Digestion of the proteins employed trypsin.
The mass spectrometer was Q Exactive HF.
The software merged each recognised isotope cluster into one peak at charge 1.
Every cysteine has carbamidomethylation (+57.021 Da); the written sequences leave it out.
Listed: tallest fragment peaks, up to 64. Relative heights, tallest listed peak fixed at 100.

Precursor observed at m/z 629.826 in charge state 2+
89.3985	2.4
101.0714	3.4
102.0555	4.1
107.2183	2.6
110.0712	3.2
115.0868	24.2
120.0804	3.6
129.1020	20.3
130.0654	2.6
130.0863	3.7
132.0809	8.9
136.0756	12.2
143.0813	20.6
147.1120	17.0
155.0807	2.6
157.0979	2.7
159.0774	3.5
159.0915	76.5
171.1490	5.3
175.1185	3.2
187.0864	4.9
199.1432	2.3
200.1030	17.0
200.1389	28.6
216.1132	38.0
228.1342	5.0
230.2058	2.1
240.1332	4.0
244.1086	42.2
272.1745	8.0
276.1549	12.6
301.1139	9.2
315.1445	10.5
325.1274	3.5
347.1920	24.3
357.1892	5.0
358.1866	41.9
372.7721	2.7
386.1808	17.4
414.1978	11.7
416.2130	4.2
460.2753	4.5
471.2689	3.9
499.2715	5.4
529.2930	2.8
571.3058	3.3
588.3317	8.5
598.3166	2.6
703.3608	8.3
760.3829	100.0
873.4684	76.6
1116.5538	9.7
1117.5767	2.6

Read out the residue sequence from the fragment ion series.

The precursor's neutral mass is 1257.637 Da, given m/z 629.826 and charge 2+.

y ladder (C-terminus first), start = water + proton (19.018):
y1 147.1120: +128.0942 = K
y2 276.1549: +129.0429 = E
y3 347.1920: +71.0371 = A
y4 460.2753: +113.0833 = L/I
y5 588.3317: +128.0564 = Q
y6 703.3608: +115.0291 = D
y7 760.3829: +57.0221 = G
y8 873.4684: +113.0855 = L/I
y10 1116.5538: +243.0854 = a gap that may be D + Q, or E + N, or G + W (this step gives no order)
The whole peptide (MH+) lies 142.09 above the last y ion, matching maybe A + A

b series, read from the N-terminus, starting from a proton (1.007):
b2 143.0813: +142.0740 = maybe A + A
b3 200.1030: +57.0217 = G
b4 386.1808: +186.0778 = W
b5 499.2715: +113.0907 = L/I

These singly charged ions give only part of the sequence: (142.0740 Da)GWLGDQLAEK. Each L may be isoleucine.

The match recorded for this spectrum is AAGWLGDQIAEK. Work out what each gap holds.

AA weighs 142.074, for the gap of 142.0740.
Whole peptide: calculated 1257.635 Da, measured 1257.637.

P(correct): 99%
Labelled peaks: {"y7": 760.3829, "y8": 873.4684, "immonium W": 159.0915, "internal GW": 244.1086, "a4": 358.1866, "internal GW-CO": 216.1132, "y3": 347.1920, "a2": 115.0868, "b2": 143.0813, "y1-H2O": 129.1020, "b4": 386.1808, "b3": 200.1030, "y1": 147.1120, "y2": 276.1549, "internal LGDQ": 414.1978, "internal AGW": 315.1445, "y10": 1116.5538, "internal GDQ": 301.1139, "y5": 588.3317, "y6": 703.3608, "b5": 499.2715, "internal GWL": 357.1892, "y4": 460.2753, "immonium E": 102.0555, "a5": 471.2689, "y1-NH3": 130.0863, "immonium Q": 101.0714, "y5-NH3": 571.3058}